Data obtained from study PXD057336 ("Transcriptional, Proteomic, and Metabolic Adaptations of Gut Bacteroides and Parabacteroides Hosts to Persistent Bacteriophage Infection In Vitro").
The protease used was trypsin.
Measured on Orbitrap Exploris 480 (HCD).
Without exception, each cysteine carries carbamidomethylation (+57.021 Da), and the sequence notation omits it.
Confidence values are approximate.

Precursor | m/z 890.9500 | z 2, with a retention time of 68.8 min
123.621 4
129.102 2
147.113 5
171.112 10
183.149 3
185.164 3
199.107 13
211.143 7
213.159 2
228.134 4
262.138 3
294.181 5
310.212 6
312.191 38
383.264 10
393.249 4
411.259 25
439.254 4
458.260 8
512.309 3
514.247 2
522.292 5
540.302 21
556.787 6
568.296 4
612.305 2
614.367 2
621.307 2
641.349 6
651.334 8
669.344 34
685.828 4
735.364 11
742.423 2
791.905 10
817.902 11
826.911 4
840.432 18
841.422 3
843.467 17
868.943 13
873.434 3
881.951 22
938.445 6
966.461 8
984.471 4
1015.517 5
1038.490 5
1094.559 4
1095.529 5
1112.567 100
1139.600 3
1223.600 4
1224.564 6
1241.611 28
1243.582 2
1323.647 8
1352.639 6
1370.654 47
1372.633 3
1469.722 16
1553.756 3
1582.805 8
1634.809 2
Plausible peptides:
* TPLVEEPGDTQRPVDK [99%]
Calculated mass: 1779.9003 Da; Precursor mass error: -8.3 ppm; Explained intensity: 89%; Bonds covered: 13 of 15; Measured neutral mass: 1779.885 Da; Residues whose order the peaks leave open: G8-D9, P13-V14
Assigned peaks:
129.102 → y1-H2O+
147.113 → y1+
171.112 → a2+
183.149 → internal PL-CO
185.164 → internal LV-CO
199.107 → b2+
211.143 → internal PL
213.159 → internal LV
262.138 → y2+
294.181 → b3-H2O+
310.212 → internal PLV
312.191 → b3+
383.264 → a4+
393.249 → b4-H2O+
411.259 → b4+
439.254 → internal PLVE
458.260 → y4+
512.309 → a5+
522.292 → b5-H2O+
540.302 → b5+
556.787 → y10++
568.296 → internal PLVEE
612.305 → y11-H2O++
614.367 → y5+
621.307 → y11++
641.349 → a6+
651.334 → b6-H2O+
669.344 → b6+
685.828 → y12++
735.364 → y13++
742.423 → y6+
791.905 → y14++
817.902 → b15++
840.432 → y15++
843.467 → y7+
881.951 → precursor-H2O++
938.445 → b9+
1015.517 → y9+
1094.559 → y10-H2O+
1112.567 → y10+
1223.600 → y11-H2O+
1241.611 → y11+
1323.647 → b12+
1352.639 → y12-H2O+
1370.654 → y12+
1469.722 → y13+
1582.805 → y14+
1634.809 → b15+